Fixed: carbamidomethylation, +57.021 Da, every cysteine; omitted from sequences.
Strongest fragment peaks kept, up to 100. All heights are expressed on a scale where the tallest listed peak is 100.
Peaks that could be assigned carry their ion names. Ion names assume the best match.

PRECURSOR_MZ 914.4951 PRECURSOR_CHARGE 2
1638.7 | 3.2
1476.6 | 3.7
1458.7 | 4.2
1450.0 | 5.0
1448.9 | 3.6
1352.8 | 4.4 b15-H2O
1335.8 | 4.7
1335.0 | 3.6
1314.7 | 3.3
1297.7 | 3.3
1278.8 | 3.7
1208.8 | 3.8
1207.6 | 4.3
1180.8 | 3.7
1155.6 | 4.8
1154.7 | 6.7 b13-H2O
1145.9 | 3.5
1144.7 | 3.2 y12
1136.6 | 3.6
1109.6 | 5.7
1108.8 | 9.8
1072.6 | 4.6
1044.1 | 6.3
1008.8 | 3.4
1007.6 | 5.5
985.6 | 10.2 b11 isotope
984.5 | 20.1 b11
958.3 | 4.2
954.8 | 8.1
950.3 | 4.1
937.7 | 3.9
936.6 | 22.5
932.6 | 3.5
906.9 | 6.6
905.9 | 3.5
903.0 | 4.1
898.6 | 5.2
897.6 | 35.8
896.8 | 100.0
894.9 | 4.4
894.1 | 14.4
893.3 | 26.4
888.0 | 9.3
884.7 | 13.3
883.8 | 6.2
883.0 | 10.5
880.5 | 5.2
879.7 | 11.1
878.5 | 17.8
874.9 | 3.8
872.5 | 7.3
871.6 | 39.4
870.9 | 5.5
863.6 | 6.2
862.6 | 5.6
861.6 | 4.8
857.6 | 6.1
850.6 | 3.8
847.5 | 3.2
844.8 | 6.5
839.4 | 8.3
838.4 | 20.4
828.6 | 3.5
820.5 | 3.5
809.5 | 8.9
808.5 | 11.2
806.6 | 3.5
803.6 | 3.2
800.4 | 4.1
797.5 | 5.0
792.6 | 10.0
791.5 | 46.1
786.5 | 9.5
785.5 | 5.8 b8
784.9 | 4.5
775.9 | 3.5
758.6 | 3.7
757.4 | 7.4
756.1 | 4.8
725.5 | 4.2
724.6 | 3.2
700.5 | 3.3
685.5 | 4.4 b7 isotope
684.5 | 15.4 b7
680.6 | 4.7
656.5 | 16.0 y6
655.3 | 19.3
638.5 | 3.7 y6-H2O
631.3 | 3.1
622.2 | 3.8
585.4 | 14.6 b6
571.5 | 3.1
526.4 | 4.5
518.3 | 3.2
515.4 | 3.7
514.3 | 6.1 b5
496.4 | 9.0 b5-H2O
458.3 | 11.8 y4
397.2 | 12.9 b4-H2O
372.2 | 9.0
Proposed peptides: {"[+43.0058]-GVNTVAVTAGASTPTPITK": "tentative, 40%"}

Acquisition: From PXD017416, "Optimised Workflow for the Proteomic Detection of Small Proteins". Taxon: Bacillus subtilis subsp. subtilis str. 168. Recorded for this sample: strain: 168 trp+; material: cells; extract: Lys-C digest; method: LTQ Orbitrap Elite, CID. Which fragmentation method? CID. Fragments were measured at unit resolution, so match them within 0.5 m/z.